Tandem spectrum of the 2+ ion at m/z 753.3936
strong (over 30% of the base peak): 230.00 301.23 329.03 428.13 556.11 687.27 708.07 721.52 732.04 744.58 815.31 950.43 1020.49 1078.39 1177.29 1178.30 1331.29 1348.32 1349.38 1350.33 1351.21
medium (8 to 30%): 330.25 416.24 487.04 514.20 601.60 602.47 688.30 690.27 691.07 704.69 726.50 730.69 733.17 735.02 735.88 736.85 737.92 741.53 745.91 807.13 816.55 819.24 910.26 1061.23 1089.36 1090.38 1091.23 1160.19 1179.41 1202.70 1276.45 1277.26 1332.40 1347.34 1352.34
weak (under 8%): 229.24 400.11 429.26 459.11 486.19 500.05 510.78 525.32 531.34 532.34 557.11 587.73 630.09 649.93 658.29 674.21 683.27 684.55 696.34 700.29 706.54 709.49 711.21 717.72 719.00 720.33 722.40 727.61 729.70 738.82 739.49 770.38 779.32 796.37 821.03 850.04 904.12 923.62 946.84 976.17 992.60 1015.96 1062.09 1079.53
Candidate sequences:
* (+229.16)-VVQMQC(+57.02)NLER, 99%
Mods: a TMT 6/10/11-plex tag on the N-terminus and carbamidomethylation on C6; Chemical formula: C59[13C]4H109N18[15N]O19S2; Mass error: +2.2 ppm; Intensity explained: 46%; Bond coverage: 7 of 9; Taxon: Mus musculus; Order taken from the database: C6-N7, L8-E9
Fragment assignments:
691.07 → y5
819.24 → y6
950.43 → y7
1078.39 → y8
1177.29 → y9
329.03 → b1
428.13 → b2
556.11 → b3
687.27 → b4
815.31 → b5
1089.36 → b7
1331.29 → b9
514.20 → y4-NH3
674.21 → y5-NH3
301.23 → a1
744.58 → p-H2O^2+
429.26 → b2 13C
557.11 → b3 13C
688.30 → b4 13C
1079.53 → y8 13C
1090.38 → b7 13C
1178.30 → y9 13C
1332.40 → b9 13C

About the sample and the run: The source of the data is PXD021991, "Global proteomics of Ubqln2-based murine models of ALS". The study's record names Homo sapiens and Mus musculus. Conditions of this sample: material: hippocampus; tmt channels: Ubqln2 knockout and wild type littermates mixed; method: TMT10-plex SPS-MS3, Orbitrap Fusion; fraction: 6. Enzymatic digestion was performed using trypsin. Frag. method: CID. The fragment scans are low resolution (about ±0.5 m/z).